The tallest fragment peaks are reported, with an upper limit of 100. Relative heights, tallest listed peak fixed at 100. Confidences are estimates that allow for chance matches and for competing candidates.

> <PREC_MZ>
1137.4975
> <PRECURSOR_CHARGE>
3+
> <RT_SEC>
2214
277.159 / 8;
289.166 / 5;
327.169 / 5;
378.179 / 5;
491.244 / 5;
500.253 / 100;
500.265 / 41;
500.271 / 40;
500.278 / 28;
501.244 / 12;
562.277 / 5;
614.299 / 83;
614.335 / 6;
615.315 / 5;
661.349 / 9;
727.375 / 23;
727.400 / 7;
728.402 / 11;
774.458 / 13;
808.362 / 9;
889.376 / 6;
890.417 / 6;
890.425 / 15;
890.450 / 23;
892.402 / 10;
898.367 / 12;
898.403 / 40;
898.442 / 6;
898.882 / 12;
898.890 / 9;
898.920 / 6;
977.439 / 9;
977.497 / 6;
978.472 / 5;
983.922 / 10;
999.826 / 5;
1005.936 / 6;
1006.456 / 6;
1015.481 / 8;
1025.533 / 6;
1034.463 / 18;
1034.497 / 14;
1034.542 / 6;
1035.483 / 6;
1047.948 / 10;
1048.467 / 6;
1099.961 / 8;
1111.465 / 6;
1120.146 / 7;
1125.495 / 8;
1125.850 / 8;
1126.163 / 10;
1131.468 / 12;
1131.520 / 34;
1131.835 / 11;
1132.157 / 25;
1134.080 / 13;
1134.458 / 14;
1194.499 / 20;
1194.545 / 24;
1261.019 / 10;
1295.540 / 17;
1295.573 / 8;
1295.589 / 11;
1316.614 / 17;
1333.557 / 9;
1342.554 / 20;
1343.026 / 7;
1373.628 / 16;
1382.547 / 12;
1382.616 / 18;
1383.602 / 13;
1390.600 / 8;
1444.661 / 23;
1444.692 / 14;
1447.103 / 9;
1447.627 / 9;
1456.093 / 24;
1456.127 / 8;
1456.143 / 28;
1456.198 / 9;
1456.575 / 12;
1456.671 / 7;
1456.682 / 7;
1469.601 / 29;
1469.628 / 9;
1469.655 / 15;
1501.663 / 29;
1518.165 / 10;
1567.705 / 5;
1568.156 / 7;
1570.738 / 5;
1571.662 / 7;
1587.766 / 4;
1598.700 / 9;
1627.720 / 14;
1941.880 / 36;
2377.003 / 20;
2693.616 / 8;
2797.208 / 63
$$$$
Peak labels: {"289.166": "y2+ +NR", "500.253": "y4+ +PN", "614.299": "y5+ +N", "727.375": "y6+ +L", "890.450": "y7+ +Y", "977.497": "y8+ +S", "1034.497": "y9+ +G", "1194.545": "y10+ +C(cam)", "1295.573": "y11+ +T", "1382.616": "y12+ +S", "1469.655": "y13+ +S", "1627.720": "y15+ +GT", "898.403": "y17++ +PA", "983.922": "y19++ +GN", "1047.948": "y21++ +GA", "1518.165": "y29++", "1567.705": "y30++ +V", "277.159": "b2+ +IY", "491.244": "b4+ +VD", "562.277": "b5+ +A", "661.349": "b6+ +V", "1025.533": "b9+ +INH", "1316.614": "b11+ +MC(cam)", "1373.628": "b12+ +G", "1444.661": "b13+ +A", "808.362": "b15++ +GN", "892.402": "b17++ +PA", "1941.880": "b19+ +GT", "2377.003": "b23+", "2797.208": "b27+", "1456.143": "b28++ +N", "1598.700": "b15-NH3+", "1006.456": "b20-NH3++", "1333.557": "b26-H2O++", "1390.600": "b27-NH3++", "1447.627": "b28-NH3++", "1131.520": "p-H2O+++", "1131.835": "p-NH3+++"}
Call: IYVDAVINHMC(cam)GAGNPAGTSSTC(cam)GSYLNPNNR
Confidence in the match: confident
PTMs: carbamidomethylation on C11 and carbamidomethylation on C23; Calculated monoisotopic mass: 3409.5238 Da; Explained intensity: 51%; Backbone bonds with an ion: 22 of 31; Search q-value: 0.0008; Residues the ladder does not order: I1-Y2, I7-H9, M10-C11, G14-N15, P16-A17, G18-T19, P29-N30, N31-R32

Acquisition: Derived from Mus musculus. Experimental condition: material: urine. The digestion used trypsin. Instrument of acquisition: TripleTOF 5600.